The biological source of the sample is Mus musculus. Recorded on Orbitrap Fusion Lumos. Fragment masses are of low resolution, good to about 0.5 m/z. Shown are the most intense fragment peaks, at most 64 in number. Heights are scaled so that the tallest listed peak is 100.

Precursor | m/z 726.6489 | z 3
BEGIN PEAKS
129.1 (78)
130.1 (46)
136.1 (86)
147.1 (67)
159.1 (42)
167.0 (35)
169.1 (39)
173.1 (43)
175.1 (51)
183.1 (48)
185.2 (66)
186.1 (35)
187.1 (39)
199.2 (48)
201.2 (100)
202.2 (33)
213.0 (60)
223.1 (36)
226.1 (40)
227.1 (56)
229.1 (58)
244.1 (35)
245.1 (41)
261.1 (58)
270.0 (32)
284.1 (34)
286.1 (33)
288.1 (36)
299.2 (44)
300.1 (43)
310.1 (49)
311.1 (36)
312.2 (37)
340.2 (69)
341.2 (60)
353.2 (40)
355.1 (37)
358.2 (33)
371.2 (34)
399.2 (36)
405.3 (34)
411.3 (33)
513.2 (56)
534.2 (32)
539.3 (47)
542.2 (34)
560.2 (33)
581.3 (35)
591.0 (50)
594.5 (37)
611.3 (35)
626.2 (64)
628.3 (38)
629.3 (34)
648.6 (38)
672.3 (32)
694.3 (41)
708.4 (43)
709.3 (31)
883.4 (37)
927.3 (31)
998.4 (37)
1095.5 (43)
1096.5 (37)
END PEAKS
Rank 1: AST[Phospho]PEIMATTPDGTVSYDNK
Match probability: 70%
Also possible: ASTPEIMATT[Phospho]PDGTVSYDNK (20%); ASTPEIMAT[Phospho]TPDGTVSYDNK (5%)
The site of the modification is ambiguous.
Annotation for the first candidate: 129.1 is y1-H2O, 136.1 is Y immonium, 147.1 is y1, 159.1 is b2, 261.1 is y2, 340.2 is b3, 539.3 is y4, 542.2 is b10++, 581.3 is b6-H3PO4, 591.0 is b11++, 626.2 is y5, 648.6 is b12++, 694.3 is parent-H3PO4+++, 883.4 is y8, 998.4 is y9, 1095.5 is y10, 1096.5 is y10 M+1